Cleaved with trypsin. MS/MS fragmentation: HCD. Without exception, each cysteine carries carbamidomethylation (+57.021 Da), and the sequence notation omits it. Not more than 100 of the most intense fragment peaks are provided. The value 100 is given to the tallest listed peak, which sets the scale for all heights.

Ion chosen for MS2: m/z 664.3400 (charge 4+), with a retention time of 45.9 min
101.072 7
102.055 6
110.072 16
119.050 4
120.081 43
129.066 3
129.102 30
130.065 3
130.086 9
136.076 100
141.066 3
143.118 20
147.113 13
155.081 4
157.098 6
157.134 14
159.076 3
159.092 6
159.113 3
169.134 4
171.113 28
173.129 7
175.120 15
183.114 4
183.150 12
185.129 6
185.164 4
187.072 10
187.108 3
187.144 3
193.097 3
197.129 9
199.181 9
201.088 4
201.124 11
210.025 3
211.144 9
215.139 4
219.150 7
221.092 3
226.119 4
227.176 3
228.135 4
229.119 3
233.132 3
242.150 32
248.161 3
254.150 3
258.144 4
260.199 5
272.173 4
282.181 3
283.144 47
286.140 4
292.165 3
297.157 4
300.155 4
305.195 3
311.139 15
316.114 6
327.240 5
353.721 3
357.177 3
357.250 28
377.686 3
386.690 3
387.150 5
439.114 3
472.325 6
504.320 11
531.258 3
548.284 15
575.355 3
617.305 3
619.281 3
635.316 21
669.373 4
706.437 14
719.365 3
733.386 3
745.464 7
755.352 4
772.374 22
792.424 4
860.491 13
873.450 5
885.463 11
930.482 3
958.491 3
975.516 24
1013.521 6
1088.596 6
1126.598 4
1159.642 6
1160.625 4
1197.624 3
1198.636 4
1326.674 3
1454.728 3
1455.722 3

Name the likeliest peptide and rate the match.
YFVGEEALYKQEALQLHSPFER
Reliability: very strong, 99%
Alternative assignments: none close

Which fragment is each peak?
175.120: y1 +R
226.119: y3++ +FE
548.284: y4 +P
635.316: y5 +S
772.374: y6 +H
386.690: y6++
885.463: y7 +L
1013.521: y8 +Q
1126.598: y9 +L
1197.624: y10 +A
1326.674: y11 +E
1454.728: y12 +Q
873.450: y14++ +YK
311.139: b2 +YF
531.258: y4-NH3
617.305: y5-H2O
755.352: y6-NH3
377.686: y6-H2O++
719.365: y12-NH3++
283.144: a2
286.140: int. VGE
316.114: int. GEE
387.150: int. GEEA
101.072: immonium Q
102.055: immonium E
110.072: immonium H
120.081: immonium F
136.076: immonium Y
1198.636: y10 13C
1455.722: y12 13C

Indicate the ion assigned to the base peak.
m/z 136.076: immonium Y, the immonium ion of tyrosine.